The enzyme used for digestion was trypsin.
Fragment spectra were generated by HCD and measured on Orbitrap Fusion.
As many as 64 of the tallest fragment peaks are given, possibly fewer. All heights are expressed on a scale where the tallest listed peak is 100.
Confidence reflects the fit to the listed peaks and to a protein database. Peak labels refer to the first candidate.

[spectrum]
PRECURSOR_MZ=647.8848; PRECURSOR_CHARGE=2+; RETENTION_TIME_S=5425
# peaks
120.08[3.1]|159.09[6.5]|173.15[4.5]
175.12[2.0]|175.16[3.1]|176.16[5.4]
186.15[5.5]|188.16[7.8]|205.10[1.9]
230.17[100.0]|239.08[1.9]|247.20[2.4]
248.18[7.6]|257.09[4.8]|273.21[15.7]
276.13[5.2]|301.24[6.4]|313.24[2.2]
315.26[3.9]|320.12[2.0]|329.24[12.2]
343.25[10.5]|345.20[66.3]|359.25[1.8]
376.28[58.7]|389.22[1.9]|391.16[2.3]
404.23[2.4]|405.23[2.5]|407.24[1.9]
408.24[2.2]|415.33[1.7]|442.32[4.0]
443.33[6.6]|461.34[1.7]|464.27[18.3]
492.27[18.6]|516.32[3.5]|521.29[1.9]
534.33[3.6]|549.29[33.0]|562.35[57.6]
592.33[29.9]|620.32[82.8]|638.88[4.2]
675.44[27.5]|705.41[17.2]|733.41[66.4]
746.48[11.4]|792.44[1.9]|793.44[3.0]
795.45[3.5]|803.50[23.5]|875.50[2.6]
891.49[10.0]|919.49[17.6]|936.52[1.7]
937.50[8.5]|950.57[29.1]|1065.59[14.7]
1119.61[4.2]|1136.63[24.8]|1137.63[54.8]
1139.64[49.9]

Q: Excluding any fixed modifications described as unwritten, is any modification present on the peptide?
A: Yes, the peptide is modified: a TMT 6/10/11-plex tag on the N-terminus and a TMT 6/10/11-plex tag on K7.

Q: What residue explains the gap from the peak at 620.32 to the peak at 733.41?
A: The separation is 113.09, consistent with leucine or isoleucine (L/I) at residue mass 113.08.

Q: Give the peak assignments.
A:
immonium F	120.08
immonium W	159.09
int. FG	205.10
cleaved tag	230.17
int. FGA	276.13
b1	345.20
y1-NH3	359.25
y1	376.28
int. FGAL	389.22
a2	464.27
b2	492.27
a3	521.29
b3	549.29
y2	562.35
a4	592.33
b4	620.32
precursor-H2O++	638.88
y3	675.44
a5	705.41
b5	733.41
y4	746.48
y5	803.50
a6	891.49
b6	919.49
y6	950.57

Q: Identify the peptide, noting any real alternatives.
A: [TMT6plex]-DFGALWK[TMT6plex]
Certainty: 0.99
Other possibilities: n/a

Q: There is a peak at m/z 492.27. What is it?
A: The m/z 492.27 peak is b2, meaning the first 2 residues (DF), charge 1+.

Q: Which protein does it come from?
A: RE34768p (Alg-2, Q8SYT2), residues 70 to 76.

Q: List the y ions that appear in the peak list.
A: y1, y2, y3, y4, y5 and y6.

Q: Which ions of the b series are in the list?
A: b1, b2, b3, b4, b5 and b6.